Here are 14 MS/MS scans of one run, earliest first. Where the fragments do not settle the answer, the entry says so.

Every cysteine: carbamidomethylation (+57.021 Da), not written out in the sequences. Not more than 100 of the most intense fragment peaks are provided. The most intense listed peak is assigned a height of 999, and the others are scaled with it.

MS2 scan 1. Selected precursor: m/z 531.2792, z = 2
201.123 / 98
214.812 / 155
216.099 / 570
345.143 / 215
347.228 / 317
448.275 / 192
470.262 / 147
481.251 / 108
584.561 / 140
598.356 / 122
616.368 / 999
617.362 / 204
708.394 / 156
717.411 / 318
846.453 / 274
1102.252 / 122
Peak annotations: 347.228 -> y2, 448.275 -> y3, 616.368 -> y5, 717.411 -> y6, 846.453 -> y7, 216.099 -> b2, 345.143 -> b3, 598.356 -> y5-H2O, 470.262 -> internal PATK(+72.02)
First choice: SQETPATK(+72.02)K
Probability correct: 85%
Close rivals: SQETPATKK(+72.02) (5%)
Chemical formula: C44H76N12O18 | Error: +3.6 ppm | Intensity explained: 76% | Stretches of unproven order: S1-Q2, P5-A6, K8-K9

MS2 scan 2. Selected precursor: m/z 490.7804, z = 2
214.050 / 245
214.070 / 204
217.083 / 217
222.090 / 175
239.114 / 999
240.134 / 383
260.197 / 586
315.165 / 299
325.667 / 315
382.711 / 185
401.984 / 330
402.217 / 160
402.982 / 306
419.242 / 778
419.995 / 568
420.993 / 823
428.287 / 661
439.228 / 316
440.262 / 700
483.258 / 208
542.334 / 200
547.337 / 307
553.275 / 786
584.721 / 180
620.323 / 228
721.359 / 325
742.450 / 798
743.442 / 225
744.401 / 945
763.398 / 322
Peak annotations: 260.197 -> y2, 428.287 -> y4, 542.334 -> y5, 742.450 -> y6, 440.262 -> y7(2+), 239.114 -> b2, 439.228 -> b3, 553.275 -> b4, 325.667 -> b5(2+), 721.359 -> b6, 315.165 -> internal K(+72.02)N, 483.258 -> internal K(+72.02)NPA
First choice: THK(+72.02)NPALK
Probability correct: 90%
Chemical formula: C43H73N13O13 | Error: +1.2 ppm | Intensity explained: 48% | Stretches of unproven order: L7-K8

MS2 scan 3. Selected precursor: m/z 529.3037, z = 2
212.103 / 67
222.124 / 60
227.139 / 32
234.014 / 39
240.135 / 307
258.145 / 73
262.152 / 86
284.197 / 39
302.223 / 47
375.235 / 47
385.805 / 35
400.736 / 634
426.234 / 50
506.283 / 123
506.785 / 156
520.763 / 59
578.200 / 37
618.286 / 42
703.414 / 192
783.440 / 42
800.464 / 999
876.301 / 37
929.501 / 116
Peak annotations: 262.152 -> y2, 375.235 -> y3, 703.414 -> y6, 800.464 -> y7, 400.736 -> y7(2+), 929.501 -> y8, 258.145 -> b2, 783.440 -> y7-NH3, 240.135 -> b2-H2O, 426.234 -> internal PGAK(+72.02)
First choice: KEPGAK(+72.02)ISR
Probability correct: 70%

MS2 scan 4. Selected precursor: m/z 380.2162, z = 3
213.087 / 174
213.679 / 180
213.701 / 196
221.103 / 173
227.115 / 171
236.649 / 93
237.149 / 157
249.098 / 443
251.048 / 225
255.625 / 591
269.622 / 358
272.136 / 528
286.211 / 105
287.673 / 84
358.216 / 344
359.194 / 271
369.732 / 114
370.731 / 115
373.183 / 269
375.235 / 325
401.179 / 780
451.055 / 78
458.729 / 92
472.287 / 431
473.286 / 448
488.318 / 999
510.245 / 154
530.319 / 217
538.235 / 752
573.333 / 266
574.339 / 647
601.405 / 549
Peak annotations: 375.235 -> y2, 488.318 -> y3, 601.405 -> y4, 369.732 -> y5(2+), 272.136 -> b2, 401.179 -> b3, 538.235 -> b4, 269.622 -> b4(2+), 373.183 -> a3, 510.245 -> a4
First choice: RDEHLLK(+72.02)R
Probability correct: 90%
Chemical formula: C48H83N17O15 | Error: +1.2 ppm | Intensity explained: 47% | Stretches of unproven order: R1-D2, K7-R8

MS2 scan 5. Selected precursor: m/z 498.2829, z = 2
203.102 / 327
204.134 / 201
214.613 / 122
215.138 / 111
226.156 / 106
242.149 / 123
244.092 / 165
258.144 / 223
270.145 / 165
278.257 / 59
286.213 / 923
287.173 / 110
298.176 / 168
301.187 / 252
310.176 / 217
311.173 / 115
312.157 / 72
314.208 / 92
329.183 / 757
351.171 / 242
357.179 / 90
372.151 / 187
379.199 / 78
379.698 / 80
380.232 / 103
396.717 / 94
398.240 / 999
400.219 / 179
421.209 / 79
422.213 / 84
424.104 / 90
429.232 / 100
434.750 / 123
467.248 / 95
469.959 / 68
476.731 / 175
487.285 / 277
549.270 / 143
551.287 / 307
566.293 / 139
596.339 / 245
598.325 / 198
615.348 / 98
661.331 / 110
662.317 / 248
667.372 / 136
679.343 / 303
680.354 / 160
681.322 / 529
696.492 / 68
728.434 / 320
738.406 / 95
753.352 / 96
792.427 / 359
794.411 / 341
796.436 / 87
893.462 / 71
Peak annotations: 204.134 -> y2, 301.187 -> y3, 398.240 -> y4, 596.339 -> y6, 667.372 -> y7, 738.406 -> y8, 258.144 -> b2, 329.183 -> b3, 400.219 -> b4, 598.325 -> b6, 792.427 -> b8, 396.717 -> b8(2+), 380.232 -> y4-H2O, 311.173 -> b3-H2O, 312.157 -> b3-NH3, 270.145 -> internal APT
First choice: K(+72.02)GAAPTPPGK
Probability correct: 90%
Chemical formula: C44H74N12O14 | Error: +6.5 ppm | Intensity explained: 36% | Stretches of unproven order: K1-G2, P5-T6, G9-K10

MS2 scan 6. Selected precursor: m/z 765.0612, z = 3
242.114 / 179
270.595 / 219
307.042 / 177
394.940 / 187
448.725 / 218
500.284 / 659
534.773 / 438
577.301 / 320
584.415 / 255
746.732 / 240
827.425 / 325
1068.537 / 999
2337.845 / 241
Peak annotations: 500.284 -> y5, 827.425 -> y8, 1068.537 -> y11, 534.773 -> y11(2+), 577.301 -> b10(2+), 448.725 -> y9-H2O(2+), 242.114 -> internal PGS
First choice: K(+72.02)NQKPSQVNGAPGSPTEPAGQK as its M+1 isotope
Probability correct: 25%
Close rivals: KNQK(+72.02)PSQVNGAPGSPTEPAGQK as its M+1 isotope (15%)

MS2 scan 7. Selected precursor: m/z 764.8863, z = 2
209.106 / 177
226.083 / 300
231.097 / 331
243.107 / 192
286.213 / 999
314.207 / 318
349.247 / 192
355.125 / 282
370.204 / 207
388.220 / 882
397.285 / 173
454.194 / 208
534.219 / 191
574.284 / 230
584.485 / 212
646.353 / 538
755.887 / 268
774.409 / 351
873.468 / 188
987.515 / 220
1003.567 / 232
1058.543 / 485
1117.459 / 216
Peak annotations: 646.353 -> y5, 774.409 -> y6, 873.468 -> y7, 987.515 -> y8, 1058.543 -> y9, 243.107 -> b2, 226.083 -> b2-NH3, 355.125 -> b3-NH3, 454.194 -> b4-NH3, 755.887 -> p-H2O(2+)
First choice: QNEVANVQPSSK(+72.02)R
Probability correct: 85%
Chemical formula: C62H105N21O24 | Error: -4.0 ppm | Intensity explained: 41% | Stretches of unproven order: Q1-N2, E3-V4, P9-R13

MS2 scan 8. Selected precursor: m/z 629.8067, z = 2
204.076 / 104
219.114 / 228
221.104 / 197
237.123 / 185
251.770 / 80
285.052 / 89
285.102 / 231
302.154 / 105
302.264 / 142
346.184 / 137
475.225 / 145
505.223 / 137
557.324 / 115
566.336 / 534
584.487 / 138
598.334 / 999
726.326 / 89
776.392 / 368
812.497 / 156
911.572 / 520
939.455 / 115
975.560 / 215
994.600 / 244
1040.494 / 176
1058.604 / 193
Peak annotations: 346.184 -> y3, 475.225 -> y4, 776.392 -> y6, 939.455 -> y7, 1040.494 -> y8, 219.114 -> b2, 302.154 -> b3-H2O
First choice: FATYTK(+72.02)ENGR
Probability correct: 90%
Chemical formula: C55H83N15O19 | Error: -0.1 ppm | Intensity explained: 23% | Stretches of unproven order: F1-A2, T5-K6, N8-R10

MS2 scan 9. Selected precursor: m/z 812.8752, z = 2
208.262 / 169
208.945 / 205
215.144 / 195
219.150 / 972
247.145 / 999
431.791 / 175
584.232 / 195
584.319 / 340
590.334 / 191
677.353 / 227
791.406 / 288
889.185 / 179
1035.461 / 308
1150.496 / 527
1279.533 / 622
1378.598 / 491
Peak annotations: 590.334 -> y4, 677.353 -> y5, 791.406 -> y6, 1035.461 -> y8, 1150.496 -> y9, 1279.533 -> y10, 1378.598 -> y11, 247.145 -> b2, 219.150 -> a2
First choice: VFVEDDENSSQK(+72.02)R
Probability correct: 90%
Chemical formula: C67H105N19O28 | Error: -1.1 ppm | Intensity explained: 76% | Stretches of unproven order: V1-F2, D6-E7, S10-R13

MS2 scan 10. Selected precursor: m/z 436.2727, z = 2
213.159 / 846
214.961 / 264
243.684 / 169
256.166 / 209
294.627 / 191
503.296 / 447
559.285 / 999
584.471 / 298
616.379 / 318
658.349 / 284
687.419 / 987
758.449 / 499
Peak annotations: 503.296 -> y3, 616.379 -> y4, 687.419 -> y5, 758.449 -> y6, 256.166 -> b3
First choice: LAALQK(+72.02)R
Probability correct: 90%
Chemical formula: C38H70N12O11 | Error: +2.5 ppm | Intensity explained: 45% | Stretches of unproven order: Q5-R7

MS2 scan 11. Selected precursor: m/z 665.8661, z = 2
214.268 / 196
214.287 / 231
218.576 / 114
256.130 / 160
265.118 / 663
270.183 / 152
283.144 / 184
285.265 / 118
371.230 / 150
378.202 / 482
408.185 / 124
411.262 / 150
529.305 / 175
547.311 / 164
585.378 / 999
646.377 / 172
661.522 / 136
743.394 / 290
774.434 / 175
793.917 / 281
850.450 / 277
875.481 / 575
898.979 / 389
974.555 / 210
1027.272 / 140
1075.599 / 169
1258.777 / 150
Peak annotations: 547.311 -> y4, 646.377 -> y5, 774.434 -> y6, 875.481 -> y7, 974.555 -> y8, 1075.599 -> y9, 256.130 -> b3, 529.305 -> y4-H2O, 371.230 -> internal VK(+72.02)A
First choice: TGPTVTQVK(+72.02)AEK
Probability correct: 70%

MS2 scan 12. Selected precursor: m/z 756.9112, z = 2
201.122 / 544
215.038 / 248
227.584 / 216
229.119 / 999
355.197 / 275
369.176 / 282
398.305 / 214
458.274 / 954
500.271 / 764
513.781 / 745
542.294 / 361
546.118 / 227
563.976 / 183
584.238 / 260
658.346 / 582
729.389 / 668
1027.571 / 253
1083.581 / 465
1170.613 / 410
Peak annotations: 458.274 -> y4, 658.346 -> y6, 729.389 -> y7, 513.781 -> y9(2+), 1083.581 -> y10, 542.294 -> y10(2+), 1170.613 -> y11, 229.119 -> b2, 201.122 -> a2, 355.197 -> internal GPK(+72.02), 369.176 -> internal AAEP
First choice: VELSGPK(+72.02)AAEPVSR as its M+1 isotope
Probability correct: 90%
Chemical formula: C65H110N18O23 | Intensity explained: 73% | Stretches of unproven order: V1-E2, P6-K7, A9-E10, P11-R14

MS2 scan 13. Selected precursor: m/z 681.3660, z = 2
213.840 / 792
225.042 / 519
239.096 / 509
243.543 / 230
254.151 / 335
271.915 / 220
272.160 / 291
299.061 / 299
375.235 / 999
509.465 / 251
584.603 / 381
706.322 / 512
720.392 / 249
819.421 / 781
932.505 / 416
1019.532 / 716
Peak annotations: 375.235 -> y2, 819.421 -> y6, 932.505 -> y7, 1019.532 -> y8, 272.160 -> b3, 254.151 -> b3-H2O
First choice: LASASLLDTDK(+72.02)R
Probability correct: 40%

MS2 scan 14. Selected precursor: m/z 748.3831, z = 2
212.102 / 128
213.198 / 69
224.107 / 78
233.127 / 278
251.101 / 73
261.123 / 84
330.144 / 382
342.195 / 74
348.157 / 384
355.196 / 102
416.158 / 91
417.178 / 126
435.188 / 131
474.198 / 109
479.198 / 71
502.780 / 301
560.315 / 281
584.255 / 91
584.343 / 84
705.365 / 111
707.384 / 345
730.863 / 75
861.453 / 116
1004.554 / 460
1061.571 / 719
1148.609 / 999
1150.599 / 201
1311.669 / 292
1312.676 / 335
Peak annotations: 560.315 -> y5, 707.384 -> y6, 1004.554 -> y8, 502.780 -> y8(2+), 1061.571 -> y9, 1148.609 -> y10, 1311.669 -> y11, 348.157 -> b3, 435.188 -> b4, 330.144 -> b3-H2O, 417.178 -> b4-H2O, 474.198 -> b5-H2O, 233.127 -> internal PY-CO, 251.101 -> internal YS, 261.123 -> internal PY, 355.196 -> internal GPK(+72.02), 1312.676 -> y11+i
First choice: SPYSGPK(+72.02)FNSAIR
Probability correct: 90%
Chemical formula: C67H102N18O21 | Error: +3.3 ppm | Intensity explained: 82% | Stretches of unproven order: S1-P2, P6-K7, N9-R13

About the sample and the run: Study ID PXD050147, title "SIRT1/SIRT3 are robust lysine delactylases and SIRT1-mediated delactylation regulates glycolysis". This sample is of Homo sapiens origin. Sample conditions: strain: HepG2; material: cells; health: hepatoblastoma; genotype: wild type; extract: lysine lactylation peptide enrichment (pan anti-Kla). Digested with trypsin. Data were collected with HCD fragmentation on Q Exactive HF.